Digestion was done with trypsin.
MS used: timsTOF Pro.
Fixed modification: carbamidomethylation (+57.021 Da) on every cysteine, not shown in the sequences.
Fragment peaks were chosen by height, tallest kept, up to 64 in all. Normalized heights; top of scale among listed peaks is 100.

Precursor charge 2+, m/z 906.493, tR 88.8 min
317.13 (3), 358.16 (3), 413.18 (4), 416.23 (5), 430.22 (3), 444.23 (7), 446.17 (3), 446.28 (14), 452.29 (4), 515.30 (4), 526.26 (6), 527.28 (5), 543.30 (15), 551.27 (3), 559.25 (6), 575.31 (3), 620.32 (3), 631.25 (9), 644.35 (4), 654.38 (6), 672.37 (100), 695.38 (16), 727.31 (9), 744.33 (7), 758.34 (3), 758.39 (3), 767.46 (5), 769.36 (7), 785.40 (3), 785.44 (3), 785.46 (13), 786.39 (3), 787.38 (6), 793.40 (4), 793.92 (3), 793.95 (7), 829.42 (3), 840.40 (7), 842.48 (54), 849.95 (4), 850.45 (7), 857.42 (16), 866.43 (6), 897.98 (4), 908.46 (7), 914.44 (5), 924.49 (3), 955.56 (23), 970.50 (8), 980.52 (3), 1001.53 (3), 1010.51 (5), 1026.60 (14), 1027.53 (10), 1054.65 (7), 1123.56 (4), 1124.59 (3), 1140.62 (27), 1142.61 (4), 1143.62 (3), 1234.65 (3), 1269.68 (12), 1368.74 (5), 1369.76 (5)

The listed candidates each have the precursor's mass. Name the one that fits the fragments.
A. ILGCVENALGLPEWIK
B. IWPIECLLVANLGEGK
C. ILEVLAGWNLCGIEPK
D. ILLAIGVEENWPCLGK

A, which is ILGCVENALGLPEWIK. The b and y ion matches total 18 for A, 1 for B, 3 for C and 2 for D.

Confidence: 99%
Peaks accounted for: 446.28 is y3, 575.31 is y4, 672.37 is y5, 785.46 is y6, 842.48 is y7, 955.56 is y8, 1026.60 is y9, 1269.68 is y11, 1368.74 is y12, 793.40 is y14++, 849.95 is y15++, 444.23 is b4, 543.30 is b5, 786.39 is b7, 857.42 is b8, 970.50 is b9, 1027.53 is b10, 1140.62 is b11, 769.36 is b7-NH3, 840.40 is b8-NH3, 1010.51 is b10-NH3, 1123.56 is b11-NH3, 416.23 is a4, 515.30 is a5, 758.39 is a7, 829.42 is a8, 897.98 is prec-NH3++, 317.13 is int(GCV), 413.18 is int(PEW), 430.22 is int(LGCV), 446.17 is int(GCVE), 526.26 is int(LPEW), 850.45 is y15++ M+1